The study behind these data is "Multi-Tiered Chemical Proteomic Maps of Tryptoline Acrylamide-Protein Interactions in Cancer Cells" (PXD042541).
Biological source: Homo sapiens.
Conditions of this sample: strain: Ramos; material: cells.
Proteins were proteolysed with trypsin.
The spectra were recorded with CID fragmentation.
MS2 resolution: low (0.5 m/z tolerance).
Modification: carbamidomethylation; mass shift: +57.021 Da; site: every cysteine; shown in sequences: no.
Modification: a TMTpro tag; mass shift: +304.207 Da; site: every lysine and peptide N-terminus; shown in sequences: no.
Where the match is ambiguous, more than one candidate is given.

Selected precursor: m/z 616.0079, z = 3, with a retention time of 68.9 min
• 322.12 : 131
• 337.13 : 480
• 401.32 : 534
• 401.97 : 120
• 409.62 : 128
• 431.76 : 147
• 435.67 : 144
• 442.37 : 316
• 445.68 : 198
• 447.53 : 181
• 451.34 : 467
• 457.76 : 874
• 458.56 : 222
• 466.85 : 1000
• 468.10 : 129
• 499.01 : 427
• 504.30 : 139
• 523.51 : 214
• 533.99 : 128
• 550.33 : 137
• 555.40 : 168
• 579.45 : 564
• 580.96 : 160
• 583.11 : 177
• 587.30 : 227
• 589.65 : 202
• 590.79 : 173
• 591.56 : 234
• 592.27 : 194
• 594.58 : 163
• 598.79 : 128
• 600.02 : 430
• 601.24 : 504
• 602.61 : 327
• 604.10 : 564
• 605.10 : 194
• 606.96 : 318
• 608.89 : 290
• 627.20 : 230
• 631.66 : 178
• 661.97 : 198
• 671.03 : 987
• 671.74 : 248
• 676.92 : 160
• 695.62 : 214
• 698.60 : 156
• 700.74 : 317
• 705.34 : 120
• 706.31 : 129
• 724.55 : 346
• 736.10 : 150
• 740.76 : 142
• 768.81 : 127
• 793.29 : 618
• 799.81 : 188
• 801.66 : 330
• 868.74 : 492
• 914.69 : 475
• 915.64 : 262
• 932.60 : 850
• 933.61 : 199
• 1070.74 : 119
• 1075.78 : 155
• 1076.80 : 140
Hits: {"LALAQLPEDGSQGSR": 0.99}
Formula: C72[13C]7H133N21[15N]2O27 | Calculated mass: 1844.9917 Da | Error: +5.5 ppm | Share of listed intensity explained: 27% | Bond coverage: 6 of 14 | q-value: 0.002 | Protein: Tubulin epsilon and delta complex protein 1 (TEDC1, Q86SX3) | Precursor neutral mass: 1845.002 Da
Interpreted peaks:
m/z 447.53: y4
m/z 466.85: y9 2+
m/z 523.51: y10 2+
m/z 591.56: y6
m/z 602.61: b3
m/z 700.74: b11 2+
m/z 793.29: b13 2+
m/z 801.66: b5
m/z 914.69: b6
m/z 915.64: b6 iso1
m/z 932.60: y9
m/z 933.61: y9 iso1